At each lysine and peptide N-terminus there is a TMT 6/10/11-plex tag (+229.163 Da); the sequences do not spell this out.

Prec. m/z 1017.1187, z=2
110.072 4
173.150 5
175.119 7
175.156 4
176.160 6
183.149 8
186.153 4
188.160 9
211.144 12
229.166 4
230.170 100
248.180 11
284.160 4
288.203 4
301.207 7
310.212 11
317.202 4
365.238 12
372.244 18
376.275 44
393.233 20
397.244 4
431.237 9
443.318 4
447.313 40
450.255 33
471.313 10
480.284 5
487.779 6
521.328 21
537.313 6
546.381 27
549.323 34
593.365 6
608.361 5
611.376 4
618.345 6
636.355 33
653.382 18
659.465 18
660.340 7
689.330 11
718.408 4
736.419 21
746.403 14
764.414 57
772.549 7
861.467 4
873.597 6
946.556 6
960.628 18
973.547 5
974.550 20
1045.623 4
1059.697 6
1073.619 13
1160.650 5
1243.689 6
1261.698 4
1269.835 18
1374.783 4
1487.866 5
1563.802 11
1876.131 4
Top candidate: YGVSQPLVSTIIVAK, 0.99
Modifications: only the fixed ones
Precursor mass error: -5.4 ppm
Intensity explained: 77%
Bond coverage: 14 of 14
Measured neutral mass: 2032.223 Da
Order taken from the database: none
Assignments:
ion	m/z
y1 +K	376.275
y2 +A	447.313
y3 +V	546.381
y4 +I	659.465
y5 +I	772.549
y6 +T	873.597
y7 +S	960.628
y8 +V	1059.697
y10 +PL	1269.835
b1 +Y	393.233
b2 +G	450.255
b3 +V	549.323
b4 +S	636.355
b5 +Q	764.414
b6 +P	861.467
b7 +L	974.550
b8 +V	1073.619
b9 +S	1160.650
b10 +T	1261.698
b11 +I	1374.783
b12 +I	1487.866
b4-H2O	618.345
b5-H2O	746.403
b10-H2O	1243.689
a1	365.238
a3	521.328
a4	608.361
a5	736.419
a7	946.556
a8	1045.623
internal PL-CO	183.149
internal PL	211.144
internal PLV	310.212
internal PLVS	397.244
internal PLVSTI	611.376
whole tag	230.170

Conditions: The sample was taken from Equus caballus. Protease used: trypsin. The experiment used Q Exactive HF as its mass spectrometer.